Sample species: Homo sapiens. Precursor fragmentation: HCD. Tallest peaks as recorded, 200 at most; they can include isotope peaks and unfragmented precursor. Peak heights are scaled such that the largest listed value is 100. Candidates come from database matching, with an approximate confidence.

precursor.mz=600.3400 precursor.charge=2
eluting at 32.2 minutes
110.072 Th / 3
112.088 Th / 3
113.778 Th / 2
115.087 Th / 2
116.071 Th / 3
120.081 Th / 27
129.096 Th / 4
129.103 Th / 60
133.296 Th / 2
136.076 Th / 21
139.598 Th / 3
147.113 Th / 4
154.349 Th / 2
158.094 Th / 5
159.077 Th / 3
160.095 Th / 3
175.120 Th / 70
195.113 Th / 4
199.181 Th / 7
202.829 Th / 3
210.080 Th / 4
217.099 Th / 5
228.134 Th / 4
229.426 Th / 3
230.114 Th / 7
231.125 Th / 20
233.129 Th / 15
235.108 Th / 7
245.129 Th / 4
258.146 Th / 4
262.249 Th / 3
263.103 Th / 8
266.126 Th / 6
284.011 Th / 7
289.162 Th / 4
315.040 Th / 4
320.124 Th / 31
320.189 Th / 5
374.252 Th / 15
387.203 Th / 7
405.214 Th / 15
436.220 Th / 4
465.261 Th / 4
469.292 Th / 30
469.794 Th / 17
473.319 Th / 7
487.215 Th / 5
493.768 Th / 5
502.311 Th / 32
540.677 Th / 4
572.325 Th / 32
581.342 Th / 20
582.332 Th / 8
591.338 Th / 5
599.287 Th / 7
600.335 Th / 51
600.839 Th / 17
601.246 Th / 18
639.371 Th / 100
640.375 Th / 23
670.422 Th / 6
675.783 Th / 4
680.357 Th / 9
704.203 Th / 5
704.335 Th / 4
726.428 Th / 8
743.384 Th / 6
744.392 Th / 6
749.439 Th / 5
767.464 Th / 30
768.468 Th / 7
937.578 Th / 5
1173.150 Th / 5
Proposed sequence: FDGLKHQAKR 99%
Chemical formula: C53H86N18O14
Calculated monoisotopic mass: 1198.6571 Da
Share of listed intensity explained: 57%
Measured neutral mass: 1198.665 Da
Labelled peaks: 110.072 imm. H; 112.088 imm. R-17; 120.081 imm. F; 158.094 y1-17; 175.120 y1; 235.108 a2; 263.103 b2; 266.126 int. HQ; 320.124 b3; 320.189 y5^2; 374.252 y3; 465.261 int. KHQA; 469.292 y8^2; 469.794 y8^2 iso1; 502.311 y4; 591.338 p-18^2; 600.335 p^2; 600.839 p^2 iso1; 639.371 y5; 640.375 y5 iso1; 680.357 b6-18; 767.464 y6; 768.468 y6 iso1; 937.578 y8